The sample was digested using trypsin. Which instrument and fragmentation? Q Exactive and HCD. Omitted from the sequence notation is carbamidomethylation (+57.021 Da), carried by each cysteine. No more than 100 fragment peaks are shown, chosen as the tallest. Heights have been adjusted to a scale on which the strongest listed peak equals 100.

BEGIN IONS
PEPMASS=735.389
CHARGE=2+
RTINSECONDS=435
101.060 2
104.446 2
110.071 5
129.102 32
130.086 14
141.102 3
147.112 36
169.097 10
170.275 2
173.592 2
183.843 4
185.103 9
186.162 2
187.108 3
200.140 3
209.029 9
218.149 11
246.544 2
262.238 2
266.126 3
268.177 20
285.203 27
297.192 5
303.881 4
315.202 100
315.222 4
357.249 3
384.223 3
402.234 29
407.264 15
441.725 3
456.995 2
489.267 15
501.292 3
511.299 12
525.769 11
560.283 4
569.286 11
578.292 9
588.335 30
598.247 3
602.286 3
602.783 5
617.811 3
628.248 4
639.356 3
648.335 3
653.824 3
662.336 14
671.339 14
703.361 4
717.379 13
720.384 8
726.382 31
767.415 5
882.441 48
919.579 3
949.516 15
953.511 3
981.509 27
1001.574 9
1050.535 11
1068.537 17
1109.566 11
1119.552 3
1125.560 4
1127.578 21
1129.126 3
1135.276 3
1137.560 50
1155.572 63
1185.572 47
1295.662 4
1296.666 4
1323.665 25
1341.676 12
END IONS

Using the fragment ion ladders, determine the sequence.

Precursor record: m/z 735.389 | charge 2+ | neutral mass 1468.763 Da.

y series read C-terminus first; origin at water plus a proton (19.018):
y1 147.112: +128.094 = K
y2 218.149: +71.037 = A
y3 315.202: +97.053 = P
y4 402.234: +87.032 = S
y5 489.267: +87.033 = S
y6 588.335: +99.068 = V
y7 703.361: +115.026 = D
y ion 1185.572: +482.211 = a stretch of undetermined residues
y ion 1341.676: +156.104 = R
The whole peptide (MH+) lies 128.09 above the last y ion, matching K

b ions: N-terminus first, starting mass one proton (1.007):
b2 285.203: +284.196 = tentatively K + R, order unknown
b4 511.299: +226.096 = tentatively E + P, order unknown
b5 639.356: +128.057 = Q
b6 767.415: +128.059 = Q
b7 882.441: +115.026 = D
b8 981.509: +99.068 = V
b9 1068.537: +87.028 = S
b10 1155.572: +87.035 = S
b12 1323.665: +168.093 = tentatively A + P, order unknown
Last b ion to whole peptide (MH+, less water): 128.10 = K

The steps fix KR[226.096]QQDVSSPAK, where a mass stands for residues that they leave open.

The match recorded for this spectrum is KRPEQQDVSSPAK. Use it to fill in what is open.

Gap 226.096 -> PE (226.095)
Its calculated mass is 1468.763 Da, and the precursor gives 1468.763.

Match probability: 99%
Annotation:
  147.11 y1
  218.15 y2
  315.20 y3
  402.23 y4
  489.27 y5
  588.34 y6
  703.36 y7
  1185.57 y11
  1341.68 y12
  671.34 y12++
  285.20 b2
  511.30 b4
  639.36 b5
  767.42 b6
  882.44 b7
  441.73 b7++
  981.51 b8
  1068.54 b9
  1155.57 b10
  578.29 b10++
  1323.67 b12
  662.34 b12++
  129.10 y1-H2O
  130.09 y1-NH3
  200.14 y2-H2O
  297.19 y3-H2O
  384.22 y4-H2O
  268.18 b2-NH3
  1050.54 b9-H2O
  525.77 b9-H2O++
  1137.56 b10-H2O
  569.29 b10-H2O++
  617.81 b11-H2O++
  653.82 b12-NH3++
  953.51 a8
  1127.58 a10
  1295.66 a12
  726.38 precursor-H2O++
  141.10 internal-PA-CO
  169.10 internal-PA
  187.11 internal-VS
  598.25 internal-PEQQD
  1296.67 a12 13C